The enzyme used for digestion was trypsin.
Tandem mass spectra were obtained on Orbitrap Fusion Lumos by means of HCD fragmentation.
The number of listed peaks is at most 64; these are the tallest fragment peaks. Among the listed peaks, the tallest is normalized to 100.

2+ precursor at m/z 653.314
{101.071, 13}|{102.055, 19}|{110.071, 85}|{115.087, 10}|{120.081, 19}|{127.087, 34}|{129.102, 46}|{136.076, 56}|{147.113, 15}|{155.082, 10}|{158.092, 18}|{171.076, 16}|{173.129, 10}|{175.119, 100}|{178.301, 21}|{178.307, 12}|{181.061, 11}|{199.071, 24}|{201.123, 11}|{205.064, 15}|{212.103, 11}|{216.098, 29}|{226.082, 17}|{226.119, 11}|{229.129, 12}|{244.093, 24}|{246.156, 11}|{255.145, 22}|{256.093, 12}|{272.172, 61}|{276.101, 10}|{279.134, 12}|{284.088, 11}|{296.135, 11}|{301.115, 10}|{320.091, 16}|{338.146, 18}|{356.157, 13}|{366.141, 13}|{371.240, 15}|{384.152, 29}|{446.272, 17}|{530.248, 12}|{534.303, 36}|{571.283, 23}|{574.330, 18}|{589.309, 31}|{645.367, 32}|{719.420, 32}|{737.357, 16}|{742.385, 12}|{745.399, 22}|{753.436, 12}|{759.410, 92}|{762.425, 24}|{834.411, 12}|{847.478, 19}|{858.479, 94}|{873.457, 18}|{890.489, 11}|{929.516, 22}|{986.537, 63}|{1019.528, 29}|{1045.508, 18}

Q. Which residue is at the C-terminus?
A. Arginine, symbol R.

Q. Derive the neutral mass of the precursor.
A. With 1.00728 as the proton mass, (m/z − 1.00728) × 2 = 1304.613 Da.

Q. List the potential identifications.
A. GDM(+15.99)GAVNAQSLAR - confident

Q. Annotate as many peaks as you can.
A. imm. Q = 101.071; y1-NH3 = 158.092; y1 = 175.119; y2-NH3 = 229.129; y2 = 246.156; b3-CH4SO = 256.093; int M(+15.99)GA = 276.101; b3 = 320.091; b5-CH4SO = 384.152; y4 = 446.272; y5 = 574.330; y6 = 645.367; y7-NH3 = 742.385; y7 = 759.410; y8 = 858.479; y9 = 929.516; y10 = 986.537